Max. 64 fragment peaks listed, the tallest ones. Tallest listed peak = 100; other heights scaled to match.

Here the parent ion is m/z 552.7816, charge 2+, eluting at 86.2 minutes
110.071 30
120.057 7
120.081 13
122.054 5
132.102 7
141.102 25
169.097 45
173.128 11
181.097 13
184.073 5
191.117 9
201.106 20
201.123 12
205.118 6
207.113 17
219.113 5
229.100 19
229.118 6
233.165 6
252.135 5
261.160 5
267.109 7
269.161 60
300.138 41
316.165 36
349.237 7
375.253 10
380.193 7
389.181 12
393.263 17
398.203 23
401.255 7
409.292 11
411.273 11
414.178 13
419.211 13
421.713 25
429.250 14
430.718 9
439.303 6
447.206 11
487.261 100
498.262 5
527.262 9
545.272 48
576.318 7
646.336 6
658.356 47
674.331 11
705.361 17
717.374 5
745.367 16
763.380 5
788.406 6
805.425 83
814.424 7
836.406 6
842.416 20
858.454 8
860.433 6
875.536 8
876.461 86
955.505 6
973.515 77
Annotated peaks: 487.261 [y8(2+)]; 876.461 [y7]; 805.425 [y6]; 973.515 [y8]; 269.161 [y2]; 545.272 [y4]; 658.356 [y5]; 169.097 [int. PA]; 300.138 [b3]; 316.165 [int. PAF]; 110.071 [immonium H]; 141.102 [int. PA-CO]; 398.203 [y3]; 201.106 [a2]; 229.100 [b2]; 705.361 [int. PAFIFE]; 429.250 [int. PAFI]; 120.081 [immonium F]; 419.211 [a4]; 414.178 [int. FEH]; 447.206 [b4]; 527.262 [y4-H2O]; 191.117 [int. AF-CO]; 858.454 [y7-H2O]; 380.193 [y3-H2O]; 576.318 [int. PAFIF]; 132.102 [y1]; 267.109 [int. EH]; 836.406 [b7]; 233.165 [int. FI-CO]; 955.505 [y8-H2O]; 261.160 [int. FI]; 219.113 [int. AF]
Candidates, best first:
- MPAFIFEHI: 0.99
Modified residues: none | Elemental formula: C54H77N11O12S | Backbone bonds with an ion: 8 of 8 | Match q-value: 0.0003

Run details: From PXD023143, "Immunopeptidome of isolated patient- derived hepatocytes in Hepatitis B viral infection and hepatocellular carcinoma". The sample was obtained from Homo sapiens. Sample details: extract: HLA-I bound peptides (immunoprecipitation). Undigested sample; no protease applied. The measurements used Orbitrap Fusion Lumos as the mass spectrometer and HCD for fragmentation.